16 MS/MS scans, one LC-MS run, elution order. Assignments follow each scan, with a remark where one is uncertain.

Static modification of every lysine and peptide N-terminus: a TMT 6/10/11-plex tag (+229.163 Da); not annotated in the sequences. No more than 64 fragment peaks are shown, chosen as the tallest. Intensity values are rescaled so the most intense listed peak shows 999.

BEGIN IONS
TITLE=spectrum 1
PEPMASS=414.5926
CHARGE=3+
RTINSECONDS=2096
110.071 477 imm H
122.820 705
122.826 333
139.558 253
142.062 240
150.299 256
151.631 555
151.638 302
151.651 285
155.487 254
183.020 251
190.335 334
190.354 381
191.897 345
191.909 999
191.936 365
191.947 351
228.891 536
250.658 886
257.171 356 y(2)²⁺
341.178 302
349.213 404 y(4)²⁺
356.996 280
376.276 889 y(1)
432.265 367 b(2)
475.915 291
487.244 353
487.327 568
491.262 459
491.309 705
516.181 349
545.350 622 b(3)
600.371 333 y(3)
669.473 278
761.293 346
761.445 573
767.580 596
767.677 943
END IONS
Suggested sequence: TTLPSHK
Match probability: 75%

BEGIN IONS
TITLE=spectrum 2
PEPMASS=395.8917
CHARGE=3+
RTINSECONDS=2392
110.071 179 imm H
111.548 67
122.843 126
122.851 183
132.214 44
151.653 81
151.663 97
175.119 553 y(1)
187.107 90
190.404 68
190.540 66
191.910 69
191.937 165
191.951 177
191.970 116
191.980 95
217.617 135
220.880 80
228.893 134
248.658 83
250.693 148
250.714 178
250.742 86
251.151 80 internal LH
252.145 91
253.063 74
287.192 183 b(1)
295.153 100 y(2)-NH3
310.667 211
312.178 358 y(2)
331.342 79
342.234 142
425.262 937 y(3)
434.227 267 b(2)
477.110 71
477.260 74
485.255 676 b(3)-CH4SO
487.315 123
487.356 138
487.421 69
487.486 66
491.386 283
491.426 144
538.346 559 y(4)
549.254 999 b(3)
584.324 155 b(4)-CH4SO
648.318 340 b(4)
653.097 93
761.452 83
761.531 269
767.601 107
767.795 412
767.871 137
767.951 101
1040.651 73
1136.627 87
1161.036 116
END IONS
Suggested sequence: GM(ox)DVILHR
Match probability: 98%

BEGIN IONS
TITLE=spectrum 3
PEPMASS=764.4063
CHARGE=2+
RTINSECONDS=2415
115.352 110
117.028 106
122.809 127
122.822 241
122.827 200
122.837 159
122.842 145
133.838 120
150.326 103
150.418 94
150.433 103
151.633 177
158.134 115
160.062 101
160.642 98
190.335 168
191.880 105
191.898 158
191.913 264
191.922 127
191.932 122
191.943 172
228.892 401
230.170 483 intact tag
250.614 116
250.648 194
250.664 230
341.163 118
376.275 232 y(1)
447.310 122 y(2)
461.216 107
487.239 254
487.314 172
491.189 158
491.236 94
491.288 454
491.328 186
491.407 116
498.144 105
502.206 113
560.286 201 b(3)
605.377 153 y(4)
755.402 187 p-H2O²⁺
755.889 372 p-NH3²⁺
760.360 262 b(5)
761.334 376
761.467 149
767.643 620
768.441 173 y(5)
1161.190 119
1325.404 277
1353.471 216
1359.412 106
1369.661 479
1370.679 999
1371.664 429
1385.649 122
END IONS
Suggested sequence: SENAEYSAAK
Match probability: 75%

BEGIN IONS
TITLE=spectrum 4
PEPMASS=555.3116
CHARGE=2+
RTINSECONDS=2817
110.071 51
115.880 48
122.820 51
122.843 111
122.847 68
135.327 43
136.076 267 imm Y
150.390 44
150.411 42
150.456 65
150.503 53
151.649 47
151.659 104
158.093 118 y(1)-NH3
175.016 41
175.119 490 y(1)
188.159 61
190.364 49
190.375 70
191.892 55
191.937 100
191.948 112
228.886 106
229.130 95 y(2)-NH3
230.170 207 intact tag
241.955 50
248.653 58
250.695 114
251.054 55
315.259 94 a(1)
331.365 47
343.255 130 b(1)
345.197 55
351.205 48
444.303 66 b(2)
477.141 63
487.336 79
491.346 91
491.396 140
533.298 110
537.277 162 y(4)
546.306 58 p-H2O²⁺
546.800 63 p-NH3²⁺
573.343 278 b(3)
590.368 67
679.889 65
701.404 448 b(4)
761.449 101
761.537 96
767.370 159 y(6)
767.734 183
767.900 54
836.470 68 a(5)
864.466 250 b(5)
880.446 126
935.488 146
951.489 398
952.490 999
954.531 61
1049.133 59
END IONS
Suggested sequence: LTEQYAR
Match probability: 85%

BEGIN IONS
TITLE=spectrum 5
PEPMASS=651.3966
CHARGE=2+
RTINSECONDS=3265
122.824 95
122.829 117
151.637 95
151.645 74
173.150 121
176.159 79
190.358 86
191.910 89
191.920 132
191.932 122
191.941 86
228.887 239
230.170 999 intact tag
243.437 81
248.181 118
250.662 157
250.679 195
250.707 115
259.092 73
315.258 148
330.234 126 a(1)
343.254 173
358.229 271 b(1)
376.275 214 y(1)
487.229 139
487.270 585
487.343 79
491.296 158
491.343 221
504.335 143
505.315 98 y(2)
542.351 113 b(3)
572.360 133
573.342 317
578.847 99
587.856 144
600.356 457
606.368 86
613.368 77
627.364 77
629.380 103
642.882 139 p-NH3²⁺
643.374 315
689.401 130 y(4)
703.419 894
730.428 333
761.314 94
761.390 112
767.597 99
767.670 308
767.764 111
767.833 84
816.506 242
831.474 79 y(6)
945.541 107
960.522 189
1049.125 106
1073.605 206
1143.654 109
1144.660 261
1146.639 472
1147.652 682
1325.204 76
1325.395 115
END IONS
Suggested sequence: QLAAPSEK
Match probability: 80%

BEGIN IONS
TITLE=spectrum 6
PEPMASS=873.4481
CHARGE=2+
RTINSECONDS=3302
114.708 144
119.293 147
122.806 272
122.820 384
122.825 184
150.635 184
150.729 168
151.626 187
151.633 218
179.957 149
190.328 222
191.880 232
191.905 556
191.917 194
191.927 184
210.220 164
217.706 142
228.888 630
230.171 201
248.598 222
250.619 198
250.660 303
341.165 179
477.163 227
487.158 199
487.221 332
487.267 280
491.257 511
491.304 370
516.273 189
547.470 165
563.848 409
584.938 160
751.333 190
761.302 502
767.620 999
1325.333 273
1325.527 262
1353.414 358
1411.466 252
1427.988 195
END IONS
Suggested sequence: unidentified

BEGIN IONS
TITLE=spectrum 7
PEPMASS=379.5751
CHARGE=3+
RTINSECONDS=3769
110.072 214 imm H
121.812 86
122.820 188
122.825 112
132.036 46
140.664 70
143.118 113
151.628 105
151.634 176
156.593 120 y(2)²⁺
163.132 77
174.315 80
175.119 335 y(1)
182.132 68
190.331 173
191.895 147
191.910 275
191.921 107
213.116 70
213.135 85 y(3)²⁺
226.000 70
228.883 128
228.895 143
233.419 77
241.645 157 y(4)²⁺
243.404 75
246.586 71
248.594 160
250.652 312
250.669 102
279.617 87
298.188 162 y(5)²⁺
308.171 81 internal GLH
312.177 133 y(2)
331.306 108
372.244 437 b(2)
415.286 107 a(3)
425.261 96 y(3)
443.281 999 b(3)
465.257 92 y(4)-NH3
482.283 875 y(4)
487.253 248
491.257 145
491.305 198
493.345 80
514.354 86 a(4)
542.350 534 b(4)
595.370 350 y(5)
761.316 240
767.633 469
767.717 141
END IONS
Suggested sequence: AAAVLGLHR
Match probability: 98%

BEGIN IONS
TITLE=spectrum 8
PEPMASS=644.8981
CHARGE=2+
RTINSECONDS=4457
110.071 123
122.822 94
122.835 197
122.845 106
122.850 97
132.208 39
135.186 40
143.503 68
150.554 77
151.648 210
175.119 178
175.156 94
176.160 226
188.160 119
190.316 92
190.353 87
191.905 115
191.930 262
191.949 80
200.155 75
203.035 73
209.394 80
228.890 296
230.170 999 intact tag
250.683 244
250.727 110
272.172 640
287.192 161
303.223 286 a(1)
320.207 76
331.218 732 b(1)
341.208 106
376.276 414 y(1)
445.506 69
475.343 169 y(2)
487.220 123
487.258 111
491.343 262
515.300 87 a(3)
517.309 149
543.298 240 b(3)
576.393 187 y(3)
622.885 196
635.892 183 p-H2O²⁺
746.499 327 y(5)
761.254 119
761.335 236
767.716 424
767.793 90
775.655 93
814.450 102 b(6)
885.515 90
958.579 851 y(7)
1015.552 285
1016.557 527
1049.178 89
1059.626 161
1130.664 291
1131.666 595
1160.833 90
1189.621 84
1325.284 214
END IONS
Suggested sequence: TPDGLTVK
Match probability: 60%

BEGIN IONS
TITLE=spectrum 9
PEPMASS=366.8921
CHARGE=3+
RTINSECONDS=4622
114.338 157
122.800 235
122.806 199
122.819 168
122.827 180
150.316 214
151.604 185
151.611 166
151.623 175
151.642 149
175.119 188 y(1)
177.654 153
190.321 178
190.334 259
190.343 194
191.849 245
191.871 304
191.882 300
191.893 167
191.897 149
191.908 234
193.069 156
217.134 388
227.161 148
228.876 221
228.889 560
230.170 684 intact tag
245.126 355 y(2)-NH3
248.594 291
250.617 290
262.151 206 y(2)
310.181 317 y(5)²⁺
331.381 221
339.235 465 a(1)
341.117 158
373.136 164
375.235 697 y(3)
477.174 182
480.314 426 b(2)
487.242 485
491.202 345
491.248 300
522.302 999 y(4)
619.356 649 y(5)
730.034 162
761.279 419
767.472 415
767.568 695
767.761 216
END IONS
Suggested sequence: HLPFISR
Match probability: 80%

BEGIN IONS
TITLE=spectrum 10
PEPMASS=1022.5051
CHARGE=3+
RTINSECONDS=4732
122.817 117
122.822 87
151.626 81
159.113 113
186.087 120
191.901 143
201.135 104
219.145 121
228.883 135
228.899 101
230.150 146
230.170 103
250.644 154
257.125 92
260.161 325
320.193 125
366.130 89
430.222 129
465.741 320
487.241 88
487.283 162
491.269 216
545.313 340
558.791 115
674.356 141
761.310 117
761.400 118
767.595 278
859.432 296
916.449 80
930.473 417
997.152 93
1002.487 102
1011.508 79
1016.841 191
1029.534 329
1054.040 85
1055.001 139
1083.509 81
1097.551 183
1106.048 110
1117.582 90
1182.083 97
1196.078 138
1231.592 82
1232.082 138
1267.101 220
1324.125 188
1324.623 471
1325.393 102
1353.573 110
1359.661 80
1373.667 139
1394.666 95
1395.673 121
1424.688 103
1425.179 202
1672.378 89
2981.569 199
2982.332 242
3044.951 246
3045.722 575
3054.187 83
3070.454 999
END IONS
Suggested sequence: unassigned

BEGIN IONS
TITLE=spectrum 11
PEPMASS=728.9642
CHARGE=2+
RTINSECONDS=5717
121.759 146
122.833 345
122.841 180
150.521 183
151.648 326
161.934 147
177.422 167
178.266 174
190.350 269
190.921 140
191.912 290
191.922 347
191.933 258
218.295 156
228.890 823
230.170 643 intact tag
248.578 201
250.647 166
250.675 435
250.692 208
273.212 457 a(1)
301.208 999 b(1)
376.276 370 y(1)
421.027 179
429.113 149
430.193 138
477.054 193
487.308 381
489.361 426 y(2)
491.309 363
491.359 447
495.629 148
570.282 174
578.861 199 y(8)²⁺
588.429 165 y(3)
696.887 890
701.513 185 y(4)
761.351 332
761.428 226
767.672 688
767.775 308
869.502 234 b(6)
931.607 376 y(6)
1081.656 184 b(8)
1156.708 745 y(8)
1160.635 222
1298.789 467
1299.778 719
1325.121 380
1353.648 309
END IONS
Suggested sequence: APQTELVLK
Match probability: 90%

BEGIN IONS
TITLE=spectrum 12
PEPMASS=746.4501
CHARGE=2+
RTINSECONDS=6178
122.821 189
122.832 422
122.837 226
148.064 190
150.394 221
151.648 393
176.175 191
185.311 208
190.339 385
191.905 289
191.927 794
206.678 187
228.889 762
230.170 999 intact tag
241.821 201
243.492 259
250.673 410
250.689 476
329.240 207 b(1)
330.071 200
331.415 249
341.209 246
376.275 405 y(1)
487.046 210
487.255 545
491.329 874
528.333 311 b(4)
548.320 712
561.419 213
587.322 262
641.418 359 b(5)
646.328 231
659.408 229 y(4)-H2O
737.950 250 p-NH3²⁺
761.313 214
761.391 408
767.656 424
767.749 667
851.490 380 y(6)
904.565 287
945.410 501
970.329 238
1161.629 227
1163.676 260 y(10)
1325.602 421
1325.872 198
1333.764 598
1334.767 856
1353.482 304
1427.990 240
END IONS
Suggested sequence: VGAAISSGIMK
Match probability: 45%

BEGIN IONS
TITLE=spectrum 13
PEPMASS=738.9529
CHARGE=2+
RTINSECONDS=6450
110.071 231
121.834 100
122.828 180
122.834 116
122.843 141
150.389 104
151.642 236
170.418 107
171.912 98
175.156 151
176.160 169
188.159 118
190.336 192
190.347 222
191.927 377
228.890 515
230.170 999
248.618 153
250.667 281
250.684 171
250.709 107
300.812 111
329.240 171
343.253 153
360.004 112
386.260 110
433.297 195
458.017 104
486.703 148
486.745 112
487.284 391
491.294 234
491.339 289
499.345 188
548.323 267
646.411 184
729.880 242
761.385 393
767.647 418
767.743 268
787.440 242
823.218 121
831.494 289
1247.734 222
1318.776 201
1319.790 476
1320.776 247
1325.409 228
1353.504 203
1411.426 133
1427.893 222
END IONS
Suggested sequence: unidentified

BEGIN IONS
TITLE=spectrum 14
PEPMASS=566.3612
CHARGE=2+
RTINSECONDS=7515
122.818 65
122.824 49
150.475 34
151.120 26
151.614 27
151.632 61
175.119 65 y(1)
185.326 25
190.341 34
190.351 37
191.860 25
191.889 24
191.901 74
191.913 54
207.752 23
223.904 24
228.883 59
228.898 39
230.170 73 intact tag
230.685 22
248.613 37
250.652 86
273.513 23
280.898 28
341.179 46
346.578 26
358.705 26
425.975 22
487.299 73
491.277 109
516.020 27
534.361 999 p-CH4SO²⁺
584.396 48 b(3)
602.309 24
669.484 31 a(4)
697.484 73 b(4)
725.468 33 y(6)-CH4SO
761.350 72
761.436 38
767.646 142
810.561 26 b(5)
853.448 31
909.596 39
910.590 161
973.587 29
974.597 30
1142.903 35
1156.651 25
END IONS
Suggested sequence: LLQILM(ox)R
Match probability: 60%

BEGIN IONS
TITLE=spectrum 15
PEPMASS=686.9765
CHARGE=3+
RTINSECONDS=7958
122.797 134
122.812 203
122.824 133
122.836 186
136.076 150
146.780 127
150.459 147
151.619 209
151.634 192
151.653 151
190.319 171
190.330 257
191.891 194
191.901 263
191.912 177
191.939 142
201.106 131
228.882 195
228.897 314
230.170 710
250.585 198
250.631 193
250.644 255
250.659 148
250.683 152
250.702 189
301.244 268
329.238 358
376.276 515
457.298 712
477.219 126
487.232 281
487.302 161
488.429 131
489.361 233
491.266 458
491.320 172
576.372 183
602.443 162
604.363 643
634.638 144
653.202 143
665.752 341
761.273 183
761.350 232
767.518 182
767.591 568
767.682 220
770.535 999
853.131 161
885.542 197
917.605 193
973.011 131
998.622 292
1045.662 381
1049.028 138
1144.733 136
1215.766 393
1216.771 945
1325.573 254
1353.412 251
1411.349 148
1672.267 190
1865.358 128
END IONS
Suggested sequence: unidentified
Some peaks fit a peptide that may have been co-isolated: VQFPALLK (2+), giving y(1) 376.276, b(2) 457.298, y(2) 489.361, y(3) 602.443, b(3) 604.363, y(5) 770.535, b(6) 885.542, y(6) 917.605, b(7) 998.622, y(7) 1045.662

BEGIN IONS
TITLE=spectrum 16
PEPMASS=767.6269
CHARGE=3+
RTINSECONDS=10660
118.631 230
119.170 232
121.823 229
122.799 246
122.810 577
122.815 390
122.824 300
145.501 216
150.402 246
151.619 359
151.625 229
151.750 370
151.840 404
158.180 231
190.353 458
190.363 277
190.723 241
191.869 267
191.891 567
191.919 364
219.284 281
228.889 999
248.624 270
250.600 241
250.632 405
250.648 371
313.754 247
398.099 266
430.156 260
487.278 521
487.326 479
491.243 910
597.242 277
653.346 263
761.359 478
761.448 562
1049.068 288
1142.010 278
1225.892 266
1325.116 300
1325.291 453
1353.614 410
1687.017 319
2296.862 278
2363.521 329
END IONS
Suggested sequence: no peptide assigned

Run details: Sample species: Lacticaseibacillus rhamnosus. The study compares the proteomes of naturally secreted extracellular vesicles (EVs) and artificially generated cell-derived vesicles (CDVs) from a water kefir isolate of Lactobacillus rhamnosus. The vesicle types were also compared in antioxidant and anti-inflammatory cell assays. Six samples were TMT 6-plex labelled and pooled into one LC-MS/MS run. Sample details: strain: BS-Pro-8 (KCTC 15876BP); material: bacterial vesicles (extracellular vesicles and cell-derived vesicles, pooled); method: TMT 6-plex, nano-LC C18, Orbitrap Exploris 480; tmt channels: extracellular vesicles and cell-derived vesicles. The peptides result from digestion with trypsin. Fragmentation method: HCD.